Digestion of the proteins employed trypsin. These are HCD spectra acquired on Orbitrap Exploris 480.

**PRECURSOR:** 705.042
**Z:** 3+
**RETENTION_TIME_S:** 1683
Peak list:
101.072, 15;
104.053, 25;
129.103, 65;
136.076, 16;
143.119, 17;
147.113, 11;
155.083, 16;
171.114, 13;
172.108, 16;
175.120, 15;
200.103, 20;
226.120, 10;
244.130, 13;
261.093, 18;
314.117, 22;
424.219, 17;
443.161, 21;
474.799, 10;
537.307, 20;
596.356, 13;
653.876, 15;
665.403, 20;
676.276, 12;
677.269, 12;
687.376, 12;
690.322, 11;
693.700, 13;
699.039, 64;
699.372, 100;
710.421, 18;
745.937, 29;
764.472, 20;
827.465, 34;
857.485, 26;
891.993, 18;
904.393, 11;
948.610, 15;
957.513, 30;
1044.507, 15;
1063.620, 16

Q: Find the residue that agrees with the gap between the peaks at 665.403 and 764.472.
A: The residue matching the gap of 99.069 is valine (V), residue mass 99.068.

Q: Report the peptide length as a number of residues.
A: A total of 18 residues.

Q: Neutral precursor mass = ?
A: By the relation M = (m/z − 1.00728) × 3, M is 2112.104 Da.

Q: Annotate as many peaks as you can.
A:
mz,ion
147.113,y1+ +K
424.219,y3+ +YN
537.307,y4+ +L
665.403,y5+ +K
764.472,y6+ +V
474.799,y8++ +AL
1063.620,y9+ +D
596.356,y10++ +K
653.876,y11++ +D
710.421,y12++ +I
745.937,y13++ +A
827.465,y14++ +Y
891.993,y15++ +E
957.513,y16++ +M
200.103,b2+ +QA
129.103,y1-H2O+
244.130,y2-NH3+
314.117,b3-NH3+
443.161,b4-NH3+
676.276,b6-H2O+
677.269,b6-NH3+
904.393,b8-H2O+
101.072,a1+
172.108,a2+
699.039,p-H2O+++
699.372,p-NH3+++
261.093,internal-ME
104.053,imm(M)
136.076,imm(Y)

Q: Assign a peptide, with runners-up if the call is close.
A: QAMEYAIDKDALVKLYNK
Probability: 0.99
Other contenders: none found

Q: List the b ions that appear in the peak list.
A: b2.

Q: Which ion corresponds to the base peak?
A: m/z 699.372, ion p-NH3+++, the whole peptide after loss of ammonia.